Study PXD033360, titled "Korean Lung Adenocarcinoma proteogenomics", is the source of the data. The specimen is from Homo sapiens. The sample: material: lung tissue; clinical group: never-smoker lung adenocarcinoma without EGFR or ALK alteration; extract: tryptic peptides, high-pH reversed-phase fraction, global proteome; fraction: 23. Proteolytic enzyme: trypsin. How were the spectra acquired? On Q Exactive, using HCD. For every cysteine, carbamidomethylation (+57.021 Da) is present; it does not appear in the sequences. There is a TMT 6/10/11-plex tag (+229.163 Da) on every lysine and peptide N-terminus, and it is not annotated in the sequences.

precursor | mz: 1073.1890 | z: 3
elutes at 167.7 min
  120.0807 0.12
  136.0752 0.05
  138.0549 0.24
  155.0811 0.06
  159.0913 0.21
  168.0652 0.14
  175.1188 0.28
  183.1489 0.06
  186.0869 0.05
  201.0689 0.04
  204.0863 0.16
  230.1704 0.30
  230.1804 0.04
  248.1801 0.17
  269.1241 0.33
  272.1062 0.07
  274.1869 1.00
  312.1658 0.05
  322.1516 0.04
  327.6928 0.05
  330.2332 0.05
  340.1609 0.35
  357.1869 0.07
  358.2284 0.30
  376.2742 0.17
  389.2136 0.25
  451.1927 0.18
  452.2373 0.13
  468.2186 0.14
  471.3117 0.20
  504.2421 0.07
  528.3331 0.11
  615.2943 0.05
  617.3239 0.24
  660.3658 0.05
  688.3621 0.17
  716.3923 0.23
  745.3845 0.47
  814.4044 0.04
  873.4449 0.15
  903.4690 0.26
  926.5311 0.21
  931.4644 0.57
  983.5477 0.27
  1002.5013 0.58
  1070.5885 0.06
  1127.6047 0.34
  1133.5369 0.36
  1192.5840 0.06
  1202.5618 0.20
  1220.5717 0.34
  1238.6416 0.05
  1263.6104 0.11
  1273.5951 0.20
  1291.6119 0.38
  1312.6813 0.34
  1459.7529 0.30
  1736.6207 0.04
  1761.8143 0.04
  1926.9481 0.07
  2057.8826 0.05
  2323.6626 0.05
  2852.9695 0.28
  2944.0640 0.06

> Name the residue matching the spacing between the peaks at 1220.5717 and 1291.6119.
The spacing comes out at 71.0402. That corresponds to alanine (A), residue mass 71.0371.

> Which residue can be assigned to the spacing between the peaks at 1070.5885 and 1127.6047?
With a residue mass of 57.0215, glycine (G) matches the gap of 57.0162.

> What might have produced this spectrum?
QLGCGWAMSAPGNAQFGQGSGPIVLDDVR
Probability correct: 90%

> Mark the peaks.
120.08 (imm. F), 155.08 (internal-PG), 159.09 (imm. W), 175.12 (y1), 186.09 (internal-NA), 230.17 (intact tag), 269.12 (internal-PGN), 274.19 (y2), 330.23 (a1), 340.16 (internal-APGN), 358.23 (b1), 389.21 (y3), 468.22 (internal-PGNAQ), 471.31 (b2), 504.24 (y4), 528.33 (b3), 617.32 (y5), 660.37 (a4), 688.36 (b4), 716.39 (y6), 745.38 (b5), 903.47 (a6), 926.53 (y8), 931.46 (b6), 983.55 (y9), 1002.50 (b7), 1070.59 (y10), 1127.60 (y11), 1133.54 (b8), 1192.58 (a9), 1202.56 (b9-H2O), 1220.57 (b9), 1238.64 (y12-NH3), 1263.61 (a10), 1273.60 (b10-H2O), 1291.61 (b10), 1312.68 (y13), 1459.75 (y14), 1926.95 (y19)

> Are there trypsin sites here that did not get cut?
Missed cleavages: none.

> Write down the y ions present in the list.
y1, y2, y3, y4, y5, y6, y8, y9, y10, y11, y13, y14 and y19.

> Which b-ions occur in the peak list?
b1, b2, b3, b4, b5, b6, b7, b8, b9 and b10.

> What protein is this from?
Scavenger receptor cysteine-rich domain-containing protein DMBT1 (DMBT1, Q9UGM3), residues 274 to 302.